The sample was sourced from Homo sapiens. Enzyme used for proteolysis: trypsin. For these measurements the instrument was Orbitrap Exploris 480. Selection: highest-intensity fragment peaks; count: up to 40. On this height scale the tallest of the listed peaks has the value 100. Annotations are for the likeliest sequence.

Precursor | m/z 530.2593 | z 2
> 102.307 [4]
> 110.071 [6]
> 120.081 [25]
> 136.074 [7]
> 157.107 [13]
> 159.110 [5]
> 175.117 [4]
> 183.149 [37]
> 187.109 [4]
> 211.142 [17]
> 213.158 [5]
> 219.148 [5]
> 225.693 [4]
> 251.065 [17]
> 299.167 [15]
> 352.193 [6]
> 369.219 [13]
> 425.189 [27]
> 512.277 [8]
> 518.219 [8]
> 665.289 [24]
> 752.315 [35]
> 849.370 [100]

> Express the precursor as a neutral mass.
First m/z − 1.00728, then × 2: 1058.504 Da.

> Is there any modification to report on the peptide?
Yes. The peptide carries the following: methylthio (MMTS) blocking on C6.

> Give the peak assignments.
y1+ +R (175.117), y3+ +PP (369.219), y4+ +C[+45.9877] (518.219), y5+ +F (665.289), y6+ +S (752.315), y7+ +P (849.370), y7++ (425.189), b2+ +PL (211.142), y1-H2O+ (157.107), y3-NH3+ (352.193), a2+ (183.149), immonium F (120.081)

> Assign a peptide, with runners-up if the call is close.
PLPSFC[+45.9877]PPR
Est. probability: 99%

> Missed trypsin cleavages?
No site was missed.

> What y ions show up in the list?
y1, y3, y4, y5, y6 and y7.

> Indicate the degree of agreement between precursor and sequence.
The calculated m/z comes out at 530.2593, for an error of -0.1 ppm.

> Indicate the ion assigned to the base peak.
m/z 849.370 represents y7+, namely the last 7 residues (PSFCPPR), charge 1+.